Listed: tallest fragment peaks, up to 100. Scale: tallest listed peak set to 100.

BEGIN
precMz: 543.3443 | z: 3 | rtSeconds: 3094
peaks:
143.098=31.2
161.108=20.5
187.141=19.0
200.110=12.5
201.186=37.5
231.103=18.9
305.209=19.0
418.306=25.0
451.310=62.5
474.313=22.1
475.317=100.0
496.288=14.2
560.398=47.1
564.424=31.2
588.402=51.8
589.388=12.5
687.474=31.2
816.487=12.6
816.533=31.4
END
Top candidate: [iTRAQ8plex]-LGIVEFTLK[iTRAQ8plex]
Est. probability: 0.99
Modified residues: an iTRAQ 8-plex tag on the N-terminus and an iTRAQ 8-plex tag on K9
Elemental formula: C63[13C]14H130N16[15N]2O19
Calculated monoisotopic mass: 1627.0170 Da
Intensity explained: 63%
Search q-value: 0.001
Protein: Phosphoribosylaminoimidazole-succinocarboxamide synthase (purC, A0A097QVP1)
Residues: 117-125
Protein's organism: Thermococcus eurythermalis
Peak assignments:
| m/z | ion |
|---|---|
| 475.317 | b(2) |
| 451.310 | y(1) |
| 588.402 | b(3) |
| 560.398 | a(3) |
| 816.533 | b(5) |
| 564.424 | y(2) |
| 687.474 | b(4) |
| 418.306 | b(1) |

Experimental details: Material from Thermococcus eurythermalis was analysed. The proteome of the piezophilic hyperthermophilic archaeon Thermococcus eurythermalis A501 was profiled to study cross-stress adaptation. This dataset covers pH adaptation: cells grown at low pH (pH 4) or high pH (pH 9), compared with optimal conditions (85°C, pH 7, 2.3% NaCl), with four replicate cultures per condition quantified by 8-plex iTRAQ. Sample conditions: strain: A501; material: cells; medium: Thermococcales rich medium; time: mid-exponential phase; mixed conditions: pH 4, pH 7 (control), pH 9; genome: CP008887-CP008888. Peptides were produced with trypsin as the protease. Instrument for these spectra: TripleTOF 5600.